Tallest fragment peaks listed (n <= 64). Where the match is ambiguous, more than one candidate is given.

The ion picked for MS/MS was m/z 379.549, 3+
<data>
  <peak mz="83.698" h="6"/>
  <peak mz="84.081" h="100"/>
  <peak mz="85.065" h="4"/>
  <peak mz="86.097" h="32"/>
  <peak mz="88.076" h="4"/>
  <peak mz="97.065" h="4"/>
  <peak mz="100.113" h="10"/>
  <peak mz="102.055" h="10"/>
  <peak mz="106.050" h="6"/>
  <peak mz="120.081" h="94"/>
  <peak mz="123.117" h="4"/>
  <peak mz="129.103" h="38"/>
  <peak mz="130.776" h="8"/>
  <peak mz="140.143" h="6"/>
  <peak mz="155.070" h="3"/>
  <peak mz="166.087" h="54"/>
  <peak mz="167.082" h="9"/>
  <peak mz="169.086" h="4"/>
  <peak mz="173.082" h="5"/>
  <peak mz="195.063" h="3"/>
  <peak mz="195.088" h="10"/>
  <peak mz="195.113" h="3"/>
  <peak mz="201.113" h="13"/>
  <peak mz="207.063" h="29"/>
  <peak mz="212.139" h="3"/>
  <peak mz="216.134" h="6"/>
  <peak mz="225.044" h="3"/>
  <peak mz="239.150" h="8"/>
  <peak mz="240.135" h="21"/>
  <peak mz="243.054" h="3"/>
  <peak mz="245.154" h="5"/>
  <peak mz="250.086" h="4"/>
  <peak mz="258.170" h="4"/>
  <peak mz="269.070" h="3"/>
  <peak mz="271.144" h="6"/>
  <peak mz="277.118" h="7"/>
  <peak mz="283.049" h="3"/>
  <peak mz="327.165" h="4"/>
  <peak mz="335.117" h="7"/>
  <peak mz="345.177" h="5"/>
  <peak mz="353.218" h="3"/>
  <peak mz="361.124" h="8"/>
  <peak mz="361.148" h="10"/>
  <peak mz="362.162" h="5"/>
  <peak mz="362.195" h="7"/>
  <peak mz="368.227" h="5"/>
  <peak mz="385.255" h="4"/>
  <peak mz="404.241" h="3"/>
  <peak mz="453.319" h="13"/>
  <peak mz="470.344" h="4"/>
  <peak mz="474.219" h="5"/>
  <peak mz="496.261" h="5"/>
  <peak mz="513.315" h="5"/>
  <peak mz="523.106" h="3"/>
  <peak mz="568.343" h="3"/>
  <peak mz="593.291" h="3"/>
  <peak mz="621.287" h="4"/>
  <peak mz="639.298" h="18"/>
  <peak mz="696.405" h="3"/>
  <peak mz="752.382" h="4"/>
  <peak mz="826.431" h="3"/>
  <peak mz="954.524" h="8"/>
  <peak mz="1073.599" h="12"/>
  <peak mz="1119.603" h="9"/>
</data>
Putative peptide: KQKISKEEF
Match probability: 90%
Modifications: none | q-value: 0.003 | Organism: Homo sapiens | Neutral mass: 1135.625 Da | Order taken from the database: K1-K3, S5-E8
Annotated peaks:
84.081	immonium K-NH3
86.097	immonium L/I
102.055	immonium E
120.081	b2-H2O++
166.087	y1
239.150	b2-H2O
240.135	b2-NH3
277.118	y2-H2O
327.165	int SKE-H2O
345.177	int SKE
368.227	b3-NH3
385.255	b3
474.219	int SKEE
496.261	y8-NH3++
568.343	b5-NH3
621.287	y5-H2O
639.298	y5
752.382	y6
954.524	b8-NH3

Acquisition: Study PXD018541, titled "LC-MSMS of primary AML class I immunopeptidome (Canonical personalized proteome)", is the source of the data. The sample is from Homo sapiens. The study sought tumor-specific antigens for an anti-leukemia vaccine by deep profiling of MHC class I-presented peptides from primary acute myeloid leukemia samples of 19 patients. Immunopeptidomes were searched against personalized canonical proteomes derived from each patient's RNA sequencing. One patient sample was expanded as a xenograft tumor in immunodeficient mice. About 98 million thawed leukemic blasts were snap-frozen. MHC class I peptides were immunopurified and analysed by label-free LC-MS/MS on a Q Exactive HF, mostly in two technical replicates per sample. The sample: material: leukemic blasts; clinical group: acute myeloid leukemia; extract: MHC class I peptides. The peptides were measured without protease digestion. Mass spectrometer: Q Exactive HF.